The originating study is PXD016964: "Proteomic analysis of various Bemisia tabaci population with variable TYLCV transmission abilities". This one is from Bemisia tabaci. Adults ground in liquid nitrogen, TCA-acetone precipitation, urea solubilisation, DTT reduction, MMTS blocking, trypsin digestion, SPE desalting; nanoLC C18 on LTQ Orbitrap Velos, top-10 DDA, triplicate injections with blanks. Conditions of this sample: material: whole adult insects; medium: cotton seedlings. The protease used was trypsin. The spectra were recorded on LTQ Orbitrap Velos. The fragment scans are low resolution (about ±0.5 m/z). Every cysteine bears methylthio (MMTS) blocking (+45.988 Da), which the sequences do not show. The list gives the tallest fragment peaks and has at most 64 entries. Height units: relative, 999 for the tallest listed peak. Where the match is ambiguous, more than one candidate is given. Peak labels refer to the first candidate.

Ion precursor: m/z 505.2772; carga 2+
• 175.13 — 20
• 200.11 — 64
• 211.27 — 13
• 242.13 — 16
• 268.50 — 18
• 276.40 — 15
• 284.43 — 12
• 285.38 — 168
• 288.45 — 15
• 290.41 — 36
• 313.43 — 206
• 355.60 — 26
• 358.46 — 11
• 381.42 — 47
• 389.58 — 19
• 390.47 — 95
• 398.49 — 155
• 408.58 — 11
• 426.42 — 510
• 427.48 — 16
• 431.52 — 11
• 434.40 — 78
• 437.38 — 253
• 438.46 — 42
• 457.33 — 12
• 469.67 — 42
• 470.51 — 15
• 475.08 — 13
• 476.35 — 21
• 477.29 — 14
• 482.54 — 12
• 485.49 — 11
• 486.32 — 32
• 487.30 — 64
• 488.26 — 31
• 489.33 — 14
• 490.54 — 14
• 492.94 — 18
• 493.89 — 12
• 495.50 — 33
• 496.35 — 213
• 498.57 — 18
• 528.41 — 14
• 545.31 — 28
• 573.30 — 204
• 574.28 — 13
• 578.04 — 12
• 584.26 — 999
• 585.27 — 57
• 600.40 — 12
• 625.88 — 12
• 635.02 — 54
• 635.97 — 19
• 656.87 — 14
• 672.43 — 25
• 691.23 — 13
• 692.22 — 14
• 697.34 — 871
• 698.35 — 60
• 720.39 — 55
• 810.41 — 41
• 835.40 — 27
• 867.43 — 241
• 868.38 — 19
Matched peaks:
437.38	y3 +FDR
584.26	y4 +F
697.34	y5 +L
810.41	y6 +L
867.43	y7 +G
434.40	y7++
469.67	y8++ +A
200.11	b3 +AAG
426.42	b5 +LL
573.30	b6 +F
720.39	b7 +F
835.40	b8 +D
545.31	a6
496.35	prec-H2O++
427.48	b5 M+1
438.46	y3 M+1
574.28	b6 M+1
585.27	y4 M+1
698.35	y5 M+1
868.38	y7 M+1
First choice: AAGLLFFDR (prob. 99%)
Monoisotopic mass: 1008.5393 Da
Error: +0.6 ppm
Bonds covered: 8 of 8
Protein: Endonuclease (BEMITA_LOCUS3592, A0A9P0A1E4)
Position in protein: 302-310
Protein's organism: Bemisia tabaci
Residues whose order the peaks leave open: none